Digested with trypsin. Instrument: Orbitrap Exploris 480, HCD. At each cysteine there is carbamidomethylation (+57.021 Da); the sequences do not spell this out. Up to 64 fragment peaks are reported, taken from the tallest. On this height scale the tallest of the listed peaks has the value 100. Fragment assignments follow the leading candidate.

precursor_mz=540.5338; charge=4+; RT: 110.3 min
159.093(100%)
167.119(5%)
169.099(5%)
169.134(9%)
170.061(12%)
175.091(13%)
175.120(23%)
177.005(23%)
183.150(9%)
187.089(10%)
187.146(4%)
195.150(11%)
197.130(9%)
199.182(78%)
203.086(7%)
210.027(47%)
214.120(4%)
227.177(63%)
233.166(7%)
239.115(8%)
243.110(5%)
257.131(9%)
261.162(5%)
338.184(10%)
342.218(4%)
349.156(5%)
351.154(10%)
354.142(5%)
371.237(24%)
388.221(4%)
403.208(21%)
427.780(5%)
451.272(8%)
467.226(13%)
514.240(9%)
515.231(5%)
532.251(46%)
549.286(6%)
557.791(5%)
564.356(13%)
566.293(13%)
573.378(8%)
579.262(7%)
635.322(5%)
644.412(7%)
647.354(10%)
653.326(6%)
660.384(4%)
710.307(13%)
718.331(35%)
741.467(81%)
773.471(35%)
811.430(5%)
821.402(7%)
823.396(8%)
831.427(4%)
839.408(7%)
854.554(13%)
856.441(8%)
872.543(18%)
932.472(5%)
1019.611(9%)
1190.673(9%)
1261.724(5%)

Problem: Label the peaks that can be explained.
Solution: 159.09 -> immonium W | 175.12 -> y(1) | 239.12 -> b(2) | 351.15 -> y(5)-NH3^2+ | 354.14 -> b(3) | 403.21 -> y(3) | 467.23 -> b(4) | 514.24 -> y(4)-H2O | 532.25 -> y(4) | 549.29 -> internal-SWKF | 557.79 -> b(9)^2+ | 566.29 -> b(5) | 635.32 -> b(6)-H2O | 653.33 -> b(6) | 718.33 -> y(5) | 821.40 -> b(7)-H2O | 839.41 -> b(7) | 932.47 -> y(7)

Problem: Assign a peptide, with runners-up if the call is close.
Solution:
- HTDLVSWKFITLWENNR - secure, 99%

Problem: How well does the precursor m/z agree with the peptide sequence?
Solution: The theoretical m/z is 540.5313, which gives an error of +4.7 ppm.